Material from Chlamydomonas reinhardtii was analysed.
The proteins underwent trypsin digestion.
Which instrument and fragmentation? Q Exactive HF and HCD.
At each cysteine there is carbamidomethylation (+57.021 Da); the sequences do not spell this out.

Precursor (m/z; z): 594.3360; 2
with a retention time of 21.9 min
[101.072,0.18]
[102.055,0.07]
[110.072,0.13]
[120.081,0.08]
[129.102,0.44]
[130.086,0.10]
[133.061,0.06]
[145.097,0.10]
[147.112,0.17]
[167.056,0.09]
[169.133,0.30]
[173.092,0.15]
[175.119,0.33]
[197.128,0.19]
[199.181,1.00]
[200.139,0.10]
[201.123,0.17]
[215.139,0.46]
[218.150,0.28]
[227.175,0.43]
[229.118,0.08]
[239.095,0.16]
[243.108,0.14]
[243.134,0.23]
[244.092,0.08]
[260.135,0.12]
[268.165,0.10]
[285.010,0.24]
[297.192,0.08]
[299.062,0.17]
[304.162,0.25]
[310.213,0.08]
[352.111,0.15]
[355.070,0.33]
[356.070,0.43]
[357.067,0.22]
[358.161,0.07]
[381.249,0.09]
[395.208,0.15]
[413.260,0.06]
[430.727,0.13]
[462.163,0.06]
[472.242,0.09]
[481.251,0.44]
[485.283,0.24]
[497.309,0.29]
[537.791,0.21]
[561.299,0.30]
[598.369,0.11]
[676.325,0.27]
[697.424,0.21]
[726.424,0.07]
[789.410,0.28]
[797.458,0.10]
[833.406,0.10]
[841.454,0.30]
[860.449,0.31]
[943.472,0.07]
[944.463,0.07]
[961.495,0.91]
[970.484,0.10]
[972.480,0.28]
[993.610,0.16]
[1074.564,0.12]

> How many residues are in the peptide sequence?
Residues: 10.

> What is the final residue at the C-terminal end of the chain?
That is arginine (R).

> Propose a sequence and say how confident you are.
ILTALDKEER
Confidence in the match: 99%

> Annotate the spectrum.
| m/z | ion |
|---|---|
| 175.119 | y(1)+ |
| 304.162 | y(2)+ |
| 561.299 | y(4)+ |
| 676.325 | y(5)+ |
| 789.410 | y(6)+ |
| 395.208 | y(6)++ |
| 860.449 | y(7)+ |
| 430.727 | y(7)++ |
| 961.495 | y(8)+ |
| 481.251 | y(8)++ |
| 537.791 | y(9)++ |
| 227.175 | b(2)+ |
| 944.463 | y(8)-NH3+ |
| 472.242 | y(8)-H2O++ |
| 310.213 | b(3)-H2O+ |
| 381.249 | b(4)-H2O+ |
| 199.181 | a(2)+ |
| 145.097 | internal TA-CO |
| 173.092 | internal TA |
| 197.128 | internal LT-H2O |
| 201.123 | internal LD-CO |
| 215.139 | internal LT |
| 229.118 | internal LD |
| 102.055 | imm(E) |

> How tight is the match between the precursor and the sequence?
We calculate m/z 594.3352, so the error is +1.4 ppm.

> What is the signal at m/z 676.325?
The peak at m/z 676.325 is assigned to y(5)+, which represents the last 5 residues (DKEER), charge 1+.